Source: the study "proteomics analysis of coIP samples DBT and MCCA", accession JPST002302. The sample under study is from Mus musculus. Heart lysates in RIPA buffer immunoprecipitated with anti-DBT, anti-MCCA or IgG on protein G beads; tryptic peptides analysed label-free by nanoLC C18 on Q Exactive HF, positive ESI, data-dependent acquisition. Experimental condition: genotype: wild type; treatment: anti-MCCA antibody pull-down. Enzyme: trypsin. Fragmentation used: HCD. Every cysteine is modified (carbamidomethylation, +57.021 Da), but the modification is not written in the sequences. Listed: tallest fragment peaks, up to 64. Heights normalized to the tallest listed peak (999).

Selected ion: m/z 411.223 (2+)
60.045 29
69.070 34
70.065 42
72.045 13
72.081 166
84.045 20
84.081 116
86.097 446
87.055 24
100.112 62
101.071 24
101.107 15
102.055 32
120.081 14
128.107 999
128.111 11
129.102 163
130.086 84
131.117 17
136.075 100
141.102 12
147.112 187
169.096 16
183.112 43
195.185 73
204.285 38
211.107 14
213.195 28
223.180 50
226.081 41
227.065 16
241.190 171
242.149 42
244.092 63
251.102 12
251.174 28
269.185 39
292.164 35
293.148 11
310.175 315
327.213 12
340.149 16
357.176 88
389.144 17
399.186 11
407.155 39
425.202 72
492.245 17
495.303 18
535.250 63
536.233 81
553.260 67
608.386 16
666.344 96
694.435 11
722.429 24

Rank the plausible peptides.
(ac)-LLGEGYK, probable, 90%

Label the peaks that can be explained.
147.112 -> y1 | 310.175 -> y2 | 553.260 -> y5 | 666.344 -> y6 | 269.185 -> b2 | 129.102 -> y1-H2O | 130.086 -> y1-NH3 | 292.164 -> y2-H2O | 293.148 -> y2-NH3 | 535.250 -> y5-H2O | 536.233 -> y5-NH3 | 251.174 -> b2-H2O | 128.107 -> a1 | 241.190 -> a2 | 226.081 -> int GEG-H2O | 244.092 -> int GEG | 357.176 -> int LGEG | 407.155 -> int GEGY | 84.045 -> imm(E-H2O) | 84.081 -> imm(K-NH3) | 86.097 -> imm(L/I) | 101.107 -> imm(K) | 102.055 -> imm(E) | 136.075 -> imm(Y)

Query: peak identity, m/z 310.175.
Peak at m/z 310.175, assigned y2: the last 2 residues (YK), charge 1+.

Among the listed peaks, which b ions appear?
b2.